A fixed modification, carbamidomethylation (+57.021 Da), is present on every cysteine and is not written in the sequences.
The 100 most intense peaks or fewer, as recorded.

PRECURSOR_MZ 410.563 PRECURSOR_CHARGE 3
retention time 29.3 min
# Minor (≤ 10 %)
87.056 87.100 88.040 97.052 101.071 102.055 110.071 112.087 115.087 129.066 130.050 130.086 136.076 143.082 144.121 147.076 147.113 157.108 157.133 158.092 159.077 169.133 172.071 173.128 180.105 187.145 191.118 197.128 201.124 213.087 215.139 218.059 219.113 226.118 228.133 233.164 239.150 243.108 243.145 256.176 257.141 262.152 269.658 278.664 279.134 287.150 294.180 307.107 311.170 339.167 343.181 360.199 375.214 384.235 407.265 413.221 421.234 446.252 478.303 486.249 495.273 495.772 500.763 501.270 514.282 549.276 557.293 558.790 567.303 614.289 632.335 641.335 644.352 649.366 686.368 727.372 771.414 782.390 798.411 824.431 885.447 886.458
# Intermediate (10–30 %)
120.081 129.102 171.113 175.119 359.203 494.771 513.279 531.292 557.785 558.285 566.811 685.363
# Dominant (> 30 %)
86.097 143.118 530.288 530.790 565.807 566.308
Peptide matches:
1) VAAFRPVENAR, probability 99%
Chemical formula: C54H88N18O15 | Calculated mass: 1228.6677 Da | Intensity explained: 67% | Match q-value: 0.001 | Protein match: Branched-chain amino acid aminotransferase (GL50803_006184, E2RU99) | Residues: 73-83 | Organism: Giardia intestinalis | Observed mass: 1228.667 Da | Order not shown by the fragments: P6-E8, N9-A10
Ion assignments:
- 87.056: imm(N)
- 102.055: imm(E)
- 112.087: imm(R-NH3)
- 115.087: internal-AA-CO
- 120.081: imm(F)
- 143.082: internal-AA
- 143.118: a2
- 144.121: a2+i
- 157.108: y1-H2O
- 158.092: y1-NH3
- 169.133: internal-PV-CO
- 171.113: b2
- 175.119: y1
- 191.118: internal-AF-CO
- 197.128: internal-PV
- 219.113: internal-AF
- 343.181: y6^2
- 360.199: y3
- 375.214: internal-AFR
- 421.234: y7^2
- 446.252: internal-AAFR
- 494.771: y8^2
- 495.273: y8^2+i
- 495.772: y8^2+2i
- 530.288: y9^2
- 530.790: y9^2+i
- 531.292: y9^2+2i
- 557.293: y10-NH3^2
- 565.807: y10^2
- 566.308: y10^2+i
- 566.811: y10^2+2i
- 685.363: y6
- 686.368: y6+i
- 824.431: y7-NH3
Likely interfering peptide: VRQEAGNALFK, 3+, precursor 411.56. Ions: y1 147.113, b2 256.176, y2 294.180, b3 384.235, y3 407.265, y4 478.303, b4 513.279, b6 641.335, y6 649.366

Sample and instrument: Organism: Giardia lamblia ATCC 50803. Recorded for this sample: material: trophozoite cells; medium: TYI-S-33; strain: WB-C6; genotype: parental, metronidazole sensitive. Peptides were generated by digestion with trypsin. These are HCD spectra acquired on Q Exactive Plus.